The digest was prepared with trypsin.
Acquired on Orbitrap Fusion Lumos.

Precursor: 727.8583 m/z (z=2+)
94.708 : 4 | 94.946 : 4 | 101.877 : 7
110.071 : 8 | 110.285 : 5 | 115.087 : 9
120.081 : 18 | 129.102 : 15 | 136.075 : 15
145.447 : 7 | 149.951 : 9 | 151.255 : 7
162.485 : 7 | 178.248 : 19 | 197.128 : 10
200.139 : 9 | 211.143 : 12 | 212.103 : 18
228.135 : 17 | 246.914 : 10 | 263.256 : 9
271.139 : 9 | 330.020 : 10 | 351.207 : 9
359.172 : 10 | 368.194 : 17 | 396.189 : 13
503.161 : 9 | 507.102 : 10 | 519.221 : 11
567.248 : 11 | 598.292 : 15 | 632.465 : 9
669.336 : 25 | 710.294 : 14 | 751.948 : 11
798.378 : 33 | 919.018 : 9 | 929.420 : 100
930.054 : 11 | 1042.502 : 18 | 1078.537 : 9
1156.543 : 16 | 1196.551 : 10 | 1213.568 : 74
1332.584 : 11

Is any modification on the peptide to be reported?
The answer is no.

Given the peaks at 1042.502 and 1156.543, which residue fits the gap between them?
The spacing comes out at 114.041. That corresponds to asparagine (N), residue mass 114.043.

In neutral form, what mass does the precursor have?
Subtract 1.00728 from the m/z and multiply the result by 2: 1453.702 Da.

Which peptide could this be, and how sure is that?
  AAVGNIMEAFERF, probability 99%

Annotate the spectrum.
115.087 → a2
120.081 → immonium F
200.139 → internal-NI-CO
228.135 → internal-NI
271.139 → internal-VGN
359.172 → internal-NIM
396.189 → b5-NH3
669.336 → y5
798.378 → y6
929.420 → y7
1042.502 → y8
1156.543 → y9
1213.568 → y10

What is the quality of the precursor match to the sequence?
Expected m/z 727.8585; deviation -0.2 ppm.

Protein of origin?
Band 7 protein (CLI71_06175, A0A2A6EFW7), residues 163 to 175; the same sequence is also encoded elsewhere (other genes: 7).